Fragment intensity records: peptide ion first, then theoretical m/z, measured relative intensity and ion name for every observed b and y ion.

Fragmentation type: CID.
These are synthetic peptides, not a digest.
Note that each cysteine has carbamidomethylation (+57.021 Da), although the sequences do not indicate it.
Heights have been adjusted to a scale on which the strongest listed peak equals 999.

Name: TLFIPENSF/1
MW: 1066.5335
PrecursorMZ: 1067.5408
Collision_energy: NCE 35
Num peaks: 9
362.207 10 b3+
367.161 10 y3+
475.292 20 b4+
593.257 999 y5+
701.387 20 b6+
706.341 90 y6+
815.430 50 b7+
853.409 70 y7+
902.462 80 b8+

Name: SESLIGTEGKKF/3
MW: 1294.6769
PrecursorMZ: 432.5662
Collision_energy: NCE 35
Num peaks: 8
166.086 10 y1+
217.082 130 b2+
383.708 30 y7++
440.250 30 y8++
496.792 50 y9++
540.308 999 y10++
565.806 10 b11++
604.830 20 y11++

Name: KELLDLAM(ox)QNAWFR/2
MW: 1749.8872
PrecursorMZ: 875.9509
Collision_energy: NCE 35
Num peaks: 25
258.145 45 b2+
322.187 182 y2+
371.229 136 b3+
484.313 227 b4+
508.267 409 y3+
579.304 272 y4+
599.340 590 b5+
693.347 318 y5+
712.424 318 b6+
783.461 318 b7+
811.903 91 y13++
821.405 454 y6+
930.496 136 b8+
968.441 590 y7+
1039.478 908 y8+
1058.555 91 b9+
1152.562 999 y9+
1172.598 91 b10+
1243.635 182 b11+
1267.589 726 y10+
1380.673 272 y11+
1429.714 227 b12+
1493.757 182 y12+
1576.783 91 b13+
1622.800 91 y13+

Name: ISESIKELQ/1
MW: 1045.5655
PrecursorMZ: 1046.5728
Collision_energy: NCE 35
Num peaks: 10
417.198 30 b4+
517.298 150 y4+
530.282 80 b5+
630.382 50 y5+
658.377 70 b6+
717.414 70 y6+
787.420 460 b7+
846.457 40 y7+
900.504 999 b8+
933.489 20 y8+